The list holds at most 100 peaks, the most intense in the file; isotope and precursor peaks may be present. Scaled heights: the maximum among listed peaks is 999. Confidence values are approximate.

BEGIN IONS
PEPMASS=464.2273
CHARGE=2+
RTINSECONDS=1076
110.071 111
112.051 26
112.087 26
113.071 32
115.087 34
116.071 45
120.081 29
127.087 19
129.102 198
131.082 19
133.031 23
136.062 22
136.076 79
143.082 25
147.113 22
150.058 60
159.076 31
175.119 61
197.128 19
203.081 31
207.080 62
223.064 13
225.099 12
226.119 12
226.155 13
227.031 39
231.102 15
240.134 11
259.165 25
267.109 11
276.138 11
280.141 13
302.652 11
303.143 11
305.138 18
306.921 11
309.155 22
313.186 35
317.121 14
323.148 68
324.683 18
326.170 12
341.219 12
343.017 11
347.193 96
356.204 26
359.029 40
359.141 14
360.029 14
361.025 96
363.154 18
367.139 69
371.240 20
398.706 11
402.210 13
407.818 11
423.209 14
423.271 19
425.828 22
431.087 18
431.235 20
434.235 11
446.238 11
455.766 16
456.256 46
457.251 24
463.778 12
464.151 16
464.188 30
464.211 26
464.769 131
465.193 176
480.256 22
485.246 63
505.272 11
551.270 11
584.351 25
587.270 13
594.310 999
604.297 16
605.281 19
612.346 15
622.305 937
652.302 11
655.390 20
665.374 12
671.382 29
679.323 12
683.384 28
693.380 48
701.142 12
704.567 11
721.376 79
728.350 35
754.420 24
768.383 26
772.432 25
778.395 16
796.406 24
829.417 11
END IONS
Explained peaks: H immonium (110.071), R-17 immonium (112.087), y1 (150.058), y2 (207.080), b5-18^2 (302.652), b5-17^2 (303.143), b3 (356.204), int(REH) (423.209), a4 (457.251), b4 (485.246), int(QREH) (551.270), a5 (594.310), b5-18 (604.297), b5-17 (605.281), b5 (622.305), a6 (693.380), b6 (721.376), y6 (728.350), b7 (778.395)
Match: AQREHVGM - high
Elemental formula: C37H62N14O12S
Calculated mass: 926.4392 Da
Precursor error: +0.9 ppm
Bonds covered: 6 of 7
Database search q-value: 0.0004
Order taken from the database: A1-Q2

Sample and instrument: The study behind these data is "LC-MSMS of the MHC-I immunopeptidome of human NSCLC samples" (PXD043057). Sample species: Homo sapiens. Conditions of this sample: material: lung tumor tissue; clinical group: non-small cell lung carcinoma; extract: MHC class I immunoprecipitation (W6/32), eluted peptides. No protease step here; the peptides were measured undigested. Spectrometer: orbitrap.